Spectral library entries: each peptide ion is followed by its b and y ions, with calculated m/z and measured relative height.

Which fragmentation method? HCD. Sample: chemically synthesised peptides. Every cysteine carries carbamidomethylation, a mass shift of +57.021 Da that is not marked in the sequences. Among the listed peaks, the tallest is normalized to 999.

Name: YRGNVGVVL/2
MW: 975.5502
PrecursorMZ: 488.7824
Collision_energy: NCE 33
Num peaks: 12
132.102 147 y1
231.170 259 y2
295.656 11 b5(2+)
320.172 17 b2
324.167 43 b6(2+)
373.701 13 b7(2+)
377.193 4 b3
491.236 29 b4
590.305 34 b5
647.326 529 b6
746.394 999 b7
845.463 151 b8

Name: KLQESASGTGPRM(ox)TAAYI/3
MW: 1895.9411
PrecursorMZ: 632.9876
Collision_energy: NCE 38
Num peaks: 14
132.102 999 y1
242.186 136 b2
295.165 618 y2
329.182 47 b6(2+)
370.245 148 b3
499.287 91 b4
586.320 42 b5
657.357 157 b6
680.338 70 b13(2+)
730.862 207 b14(2+)
744.389 118 b7
766.380 270 b15(2+)
801.410 50 b8
801.899 182 b16(2+)

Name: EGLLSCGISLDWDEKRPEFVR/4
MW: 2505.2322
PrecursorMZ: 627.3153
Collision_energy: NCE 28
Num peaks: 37
175.119 16 y1
187.071 127 b2
300.155 161 b3
311.187 3 y7(3+)
354.201 4 y8(3+)
392.544 5 y9(3+)
402.230 11 y6(2+)
413.239 22 b4
421.256 10 y3
454.570 42 y10(3+)
466.277 45 y7(2+)
492.913 23 y11(3+)
500.271 7 b5
530.607 35 y12(3+)
530.799 44 y8(2+)
559.618 196 y13(3+)
588.312 54 y9(2+)
597.313 39 y14(3+)
616.320 262 y15(3+)
647.351 14 y5
669.663 607 y16(3+)
681.352 196 y10(2+)
698.674 999 y17(3+)
717.324 27 b7
736.369 255 y18(3+)
738.865 253 y11(2+)
774.063 23 y19(3+)
793.070 20 y20(3+)
795.407 141 y12(2+)
803.452 4 y6
830.408 25 b8
838.923 607 y13(2+)
895.465 73 y14(2+)
917.440 4 b9
923.976 283 y15(2+)
1003.991 27 y16(2+)
1047.507 35 y17(2+)

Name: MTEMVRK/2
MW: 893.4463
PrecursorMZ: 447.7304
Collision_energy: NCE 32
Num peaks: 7
147.113 657 y1
233.095 86 b2
303.214 301 y2
382.210 608 y6(2+)
533.323 220 y4
662.365 209 y5
763.413 999 y6

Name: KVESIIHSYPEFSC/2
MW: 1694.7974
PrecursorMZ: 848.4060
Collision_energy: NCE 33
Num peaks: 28
179.048 999 y1
228.171 75 b2
266.081 807 y2
357.213 75 b3
404.240 57 b7(2+)
413.149 254 y3
444.245 37 b4
447.756 114 b8(2+)
542.192 14 y4
557.329 105 b5
577.814 27 b10(2+)
639.244 496 y5
642.335 135 b11(2+)
670.413 104 b6
715.869 28 b12(2+)
759.385 17 b13(2+)
802.308 66 y6
807.472 150 b7
889.340 9 y7
894.504 106 b8
1026.399 68 y8
1057.568 200 b9
1139.483 20 y9
1154.620 11 b10
1283.663 56 b11
1339.599 14 y11
1430.731 16 b12
1468.641 9 y12

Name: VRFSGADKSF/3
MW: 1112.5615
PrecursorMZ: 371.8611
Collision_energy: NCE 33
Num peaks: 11
166.086 432 y1
253.118 187 y2
256.177 710 b2
381.213 297 y3
403.245 187 b3
490.277 205 b4
496.240 564 y4
507.754 64 y9(2+)
547.299 999 b5
567.277 135 y5
624.299 83 y6